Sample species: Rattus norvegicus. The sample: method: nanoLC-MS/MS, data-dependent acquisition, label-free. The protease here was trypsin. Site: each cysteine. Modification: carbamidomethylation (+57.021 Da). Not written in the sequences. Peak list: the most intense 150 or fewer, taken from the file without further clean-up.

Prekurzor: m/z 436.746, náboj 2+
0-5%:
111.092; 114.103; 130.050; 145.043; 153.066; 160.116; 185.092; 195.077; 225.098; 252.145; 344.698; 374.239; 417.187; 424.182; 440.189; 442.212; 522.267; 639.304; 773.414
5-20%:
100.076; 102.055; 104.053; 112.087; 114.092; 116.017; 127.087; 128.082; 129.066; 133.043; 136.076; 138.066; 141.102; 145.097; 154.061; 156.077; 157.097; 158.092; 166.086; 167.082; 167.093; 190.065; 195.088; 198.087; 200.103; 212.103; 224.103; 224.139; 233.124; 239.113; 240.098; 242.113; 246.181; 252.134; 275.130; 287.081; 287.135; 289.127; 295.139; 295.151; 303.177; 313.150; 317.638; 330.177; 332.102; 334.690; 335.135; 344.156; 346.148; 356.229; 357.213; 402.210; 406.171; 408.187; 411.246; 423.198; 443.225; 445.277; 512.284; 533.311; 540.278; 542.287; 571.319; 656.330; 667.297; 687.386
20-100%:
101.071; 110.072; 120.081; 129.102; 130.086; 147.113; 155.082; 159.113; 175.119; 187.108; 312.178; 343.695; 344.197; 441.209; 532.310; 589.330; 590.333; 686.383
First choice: VSPGSAQVK (99%)
Modifications: none | Matched intensity: 49% | Bond coverage: 8 of 8 | Measured neutral mass: 871.477 Da | Order taken from the database: none
Labelled peaks: 101.071 = imm Q; 129.102 = y1-H2O; 130.086 = y1-NH3; 147.113 = y1; 159.113 = a2; 160.116 = a2 M+1; 187.108 = b2; 224.103 = int. SPG-H2O; 242.113 = int. SPG; 246.181 = y2; 287.135 = int. SAQ; 313.150 = int. PGSA; 334.690 = y7-H2O 2+; 343.695 = y7 2+; 344.156 = int. GSAQ; 344.197 = y7 2+ M+1; 344.698 = y7 2+ M+2; 356.229 = y3-H2O; 357.213 = y3-NH3; 374.239 = y3; 441.209 = int. PGSAQ; 442.212 = int. PGSAQ M+1; 445.277 = y4; 532.310 = y5; 533.311 = y5 M+1; 540.278 = int. PGSAQV; 571.319 = y6-H2O; 589.330 = y6; 590.333 = y6 M+1; 686.383 = y7; 687.386 = y7 M+1; 773.414 = y8